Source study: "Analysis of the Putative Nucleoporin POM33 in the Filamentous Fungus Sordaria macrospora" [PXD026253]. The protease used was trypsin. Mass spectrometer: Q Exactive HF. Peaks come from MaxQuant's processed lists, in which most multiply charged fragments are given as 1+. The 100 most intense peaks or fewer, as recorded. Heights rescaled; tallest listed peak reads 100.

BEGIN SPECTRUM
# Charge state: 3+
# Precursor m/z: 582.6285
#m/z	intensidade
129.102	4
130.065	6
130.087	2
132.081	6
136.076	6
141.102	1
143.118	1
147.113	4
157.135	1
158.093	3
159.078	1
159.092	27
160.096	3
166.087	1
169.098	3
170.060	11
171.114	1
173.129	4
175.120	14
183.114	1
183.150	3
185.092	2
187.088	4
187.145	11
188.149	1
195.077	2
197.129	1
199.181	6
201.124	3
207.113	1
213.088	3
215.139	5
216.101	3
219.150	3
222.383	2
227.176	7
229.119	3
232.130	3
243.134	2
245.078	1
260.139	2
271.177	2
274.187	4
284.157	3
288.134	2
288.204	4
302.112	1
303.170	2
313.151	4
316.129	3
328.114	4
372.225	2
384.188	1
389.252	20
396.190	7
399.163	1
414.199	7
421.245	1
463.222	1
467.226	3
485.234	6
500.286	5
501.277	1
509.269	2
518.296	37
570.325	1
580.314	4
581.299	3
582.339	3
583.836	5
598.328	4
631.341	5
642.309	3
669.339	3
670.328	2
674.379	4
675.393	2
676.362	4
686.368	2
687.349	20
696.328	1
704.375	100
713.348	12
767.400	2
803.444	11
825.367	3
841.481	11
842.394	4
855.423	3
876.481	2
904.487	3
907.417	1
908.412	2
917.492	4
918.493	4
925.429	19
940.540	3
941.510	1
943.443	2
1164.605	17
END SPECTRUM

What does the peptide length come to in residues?
Number of residues: 15.

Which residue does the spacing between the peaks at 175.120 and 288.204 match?
Gap: 113.084 | Match: leucine or isoleucine (L/I) | Residue mass: 113.084

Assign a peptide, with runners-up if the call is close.
#1 APTNTIDETVWETLR, probability 0.99

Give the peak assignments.
141.102	a2
158.093	y1-NH3
159.092	imm(W)
160.096	imm(W)+i
169.098	b2
173.129	internal TV-CO
175.120	y1
183.114	internal TV-H2O
187.145	internal TI-CO
188.149	internal TI-CO+i
197.129	internal TI-H2O
201.124	internal TV
215.139	internal TI
216.101	internal TN
229.119	internal ID
245.078	internal DE
271.177	y2-NH3
288.134	internal WE-CO
288.204	y2
313.151	internal PTN
316.129	internal WE
372.225	y3-NH3
384.188	b4
389.252	y3
414.199	internal PTNT
467.226	b5-H2O
485.234	b5
500.286	y4-H2O
518.296	y4
570.325	a6
580.314	b6-H2O
598.328	b6
642.309	internal PTNTID
686.368	y5-H2O
687.349	y5-NH3
696.328	b7-NH3
704.375	y5
713.348	b7
803.444	y6
825.367	b8-NH3
842.394	b8
904.487	y7
925.429	b9-H2O
943.443	b9

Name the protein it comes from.
Protein YIP (SMACR_00982, A0A8S8ZHH6), residues 80 to 94.

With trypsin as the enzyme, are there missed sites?
Missed cleavages: none.